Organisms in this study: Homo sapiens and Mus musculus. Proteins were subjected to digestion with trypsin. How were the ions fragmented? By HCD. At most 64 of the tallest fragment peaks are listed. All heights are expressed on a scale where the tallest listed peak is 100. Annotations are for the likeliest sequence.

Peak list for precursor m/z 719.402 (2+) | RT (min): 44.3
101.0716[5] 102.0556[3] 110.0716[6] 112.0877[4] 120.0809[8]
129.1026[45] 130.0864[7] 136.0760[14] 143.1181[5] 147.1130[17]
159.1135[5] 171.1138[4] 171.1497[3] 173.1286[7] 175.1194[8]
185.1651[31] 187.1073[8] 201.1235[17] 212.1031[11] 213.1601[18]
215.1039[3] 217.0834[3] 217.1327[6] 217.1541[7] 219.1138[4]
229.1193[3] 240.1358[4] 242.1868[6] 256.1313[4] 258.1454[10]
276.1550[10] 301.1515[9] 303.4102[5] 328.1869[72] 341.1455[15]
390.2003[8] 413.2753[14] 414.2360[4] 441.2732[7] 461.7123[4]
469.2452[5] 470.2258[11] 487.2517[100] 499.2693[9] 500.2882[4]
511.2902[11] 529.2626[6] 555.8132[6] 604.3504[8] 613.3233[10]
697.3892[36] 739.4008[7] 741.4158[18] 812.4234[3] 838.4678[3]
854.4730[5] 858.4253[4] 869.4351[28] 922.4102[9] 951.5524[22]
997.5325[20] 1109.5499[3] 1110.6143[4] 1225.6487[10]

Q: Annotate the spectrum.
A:
  147.1130 y1
  276.1550 y2
  390.2003 y3
  487.2517 y4
  697.3892 y6
  812.4234 y7
  869.4351 y8
  997.5325 y9
  499.2693 y9^2+
  1110.6143 y10
  555.8132 y10^2+
  1225.6487 y11
  613.3233 y11^2+
  213.1601 b2
  328.1869 b3
  441.2732 b4
  741.4158 b7
  838.4678 b8
  951.5524 b9
  129.1026 y1-H2O
  130.0864 y1-NH3
  258.1454 y2-H2O
  469.2452 y4-H2O
  470.2258 y4-NH3
  185.1651 a2
  413.2753 a4
  187.1073 internal VD-CO
  201.1235 internal DI-CO
  212.1031 internal PN
  215.1039 internal VD
  229.1193 internal DI
  242.1868 internal IK
  301.1515 internal KGD
  341.1455 internal PNE
  414.2360 internal DIKG
  102.0556 imm E

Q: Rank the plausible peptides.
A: LVDIKGDPIPNEK
Estimated confidence: 0.99

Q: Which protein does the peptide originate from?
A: Murinoglobulin-1 (Mug1, P28665, Mus musculus), residues 361 to 373 (not unique: other genes encoding it, 1).

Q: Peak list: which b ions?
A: b2, b3, b4, b7, b8 and b9.

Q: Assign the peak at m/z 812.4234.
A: m/z 812.4234 represents y7, namely the last 7 residues (DPIPNEK), charge 1+.